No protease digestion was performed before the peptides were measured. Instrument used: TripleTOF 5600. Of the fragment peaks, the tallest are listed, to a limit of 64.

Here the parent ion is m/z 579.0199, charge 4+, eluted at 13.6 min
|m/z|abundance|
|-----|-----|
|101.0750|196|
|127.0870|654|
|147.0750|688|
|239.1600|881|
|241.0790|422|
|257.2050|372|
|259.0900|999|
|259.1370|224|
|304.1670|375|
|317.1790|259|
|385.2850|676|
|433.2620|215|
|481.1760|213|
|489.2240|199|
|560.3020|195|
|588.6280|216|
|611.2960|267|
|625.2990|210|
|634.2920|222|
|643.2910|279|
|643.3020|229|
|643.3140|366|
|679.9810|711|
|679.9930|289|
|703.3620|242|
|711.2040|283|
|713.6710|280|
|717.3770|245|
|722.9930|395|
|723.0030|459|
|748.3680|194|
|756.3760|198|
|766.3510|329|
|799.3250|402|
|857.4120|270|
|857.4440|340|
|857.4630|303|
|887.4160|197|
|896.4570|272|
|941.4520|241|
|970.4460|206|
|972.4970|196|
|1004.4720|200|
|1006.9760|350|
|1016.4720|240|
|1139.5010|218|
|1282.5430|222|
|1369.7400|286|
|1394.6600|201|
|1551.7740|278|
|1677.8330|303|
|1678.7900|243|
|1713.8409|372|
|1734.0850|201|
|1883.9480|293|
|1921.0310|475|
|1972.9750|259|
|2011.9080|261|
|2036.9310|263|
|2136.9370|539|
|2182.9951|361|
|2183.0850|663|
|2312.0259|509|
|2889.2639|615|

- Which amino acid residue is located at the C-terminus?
  Q (glutamine).

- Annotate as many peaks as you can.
  147.0750	y1 +Q
643.3020	b7
756.3760	b8 +L
857.4440	b9 +T
1004.4720	b10 +F
1394.6600	b13 +M(ox)KD
766.3510	b14 2+ +H
1678.7900	b15 +F
896.4570	b16 2+ +L
679.9810	b18 3+ +MD
723.0030	b19 3+ +E
259.0900	y2-NH3
625.2990	b7-H2O
887.4160	b16-H2O 2+
127.0870	a2

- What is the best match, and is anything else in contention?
  1. GPSSDKALTFM(ox)KDHFLMDEQ (prob. 0.95)

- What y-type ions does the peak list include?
  y1.

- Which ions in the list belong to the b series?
  b7, b8, b9, b10, b13, b14, b15, b16, b18 and b19.

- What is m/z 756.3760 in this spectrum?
  Identity of m/z 756.3760: b8 - the first 8 residues (GPSSDKAL), charge 1+.